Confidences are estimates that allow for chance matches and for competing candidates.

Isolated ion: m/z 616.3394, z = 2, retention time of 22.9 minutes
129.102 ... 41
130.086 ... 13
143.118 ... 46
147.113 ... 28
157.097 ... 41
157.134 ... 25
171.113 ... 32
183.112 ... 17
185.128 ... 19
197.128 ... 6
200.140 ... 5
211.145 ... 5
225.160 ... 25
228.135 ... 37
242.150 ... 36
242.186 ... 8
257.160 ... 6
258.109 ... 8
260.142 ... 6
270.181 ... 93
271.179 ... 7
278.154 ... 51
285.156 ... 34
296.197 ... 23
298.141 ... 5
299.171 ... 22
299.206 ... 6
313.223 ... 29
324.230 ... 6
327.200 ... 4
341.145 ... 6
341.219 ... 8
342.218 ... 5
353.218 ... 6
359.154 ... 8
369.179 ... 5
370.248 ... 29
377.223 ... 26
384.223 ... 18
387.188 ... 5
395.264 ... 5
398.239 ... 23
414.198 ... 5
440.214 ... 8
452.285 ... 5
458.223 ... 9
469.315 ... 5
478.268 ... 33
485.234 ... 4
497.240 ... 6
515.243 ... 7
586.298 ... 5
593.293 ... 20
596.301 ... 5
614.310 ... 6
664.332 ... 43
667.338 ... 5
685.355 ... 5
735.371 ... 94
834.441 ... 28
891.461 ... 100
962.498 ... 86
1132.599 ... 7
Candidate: VGIAGVAADTVMK, probability 0.99
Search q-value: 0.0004
Residues the ladder does not order: none
Annotation:
129.102 ... 41 a2
130.086 ... 13 y1-NH3
143.118 ... 46 int(GI-CO)
147.113 ... 28 y1
157.097 ... 41 b2
157.134 ... 25 int(IA-CO)
171.113 ... 32 int(GI)
183.112 ... 17 unassigned
185.128 ... 19 int(IA)
197.128 ... 6 unassigned
200.140 ... 5 unassigned
211.145 ... 5 unassigned
225.160 ... 25 unassigned
228.135 ... 37 int(AGV)
242.150 ... 36 int(GIA)
242.186 ... 8 a3
257.160 ... 6 unassigned
258.109 ... 8 int(AAD)
260.142 ... 6 y2-H2O
270.181 ... 93 b3
271.179 ... 7 unassigned
278.154 ... 51 y2
285.156 ... 34 unassigned
296.197 ... 23 unassigned
298.141 ... 5 unassigned
299.171 ... 22 int(GIAG)
299.206 ... 6 unassigned
313.223 ... 29 a4
324.230 ... 6 unassigned
327.200 ... 4 unassigned
341.145 ... 6 unassigned
341.219 ... 8 b4
342.218 ... 5 unassigned
353.218 ... 6 unassigned
359.154 ... 8 int(AADT)
369.179 ... 5 unassigned
370.248 ... 29 a5
377.223 ... 26 y3
384.223 ... 18 unassigned
387.188 ... 5 int(ADTV)
395.264 ... 5 unassigned
398.239 ... 23 b5
414.198 ... 5 unassigned
440.214 ... 8 unassigned
452.285 ... 5 unassigned
458.223 ... 9 unassigned
469.315 ... 5 unassigned
478.268 ... 33 y4
485.234 ... 4 unassigned
497.240 ... 6 unassigned
515.243 ... 7 unassigned
586.298 ... 5 unassigned
593.293 ... 20 y5
596.301 ... 5 unassigned
614.310 ... 6 unassigned
664.332 ... 43 y6
667.338 ... 5 unassigned
685.355 ... 5 unassigned
735.371 ... 94 y7
834.441 ... 28 y8
891.461 ... 100 y9
962.498 ... 86 y10
1132.599 ... 7 y12

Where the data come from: The proteins had been digested by trypsin. Spectra were acquired on Q Exactive.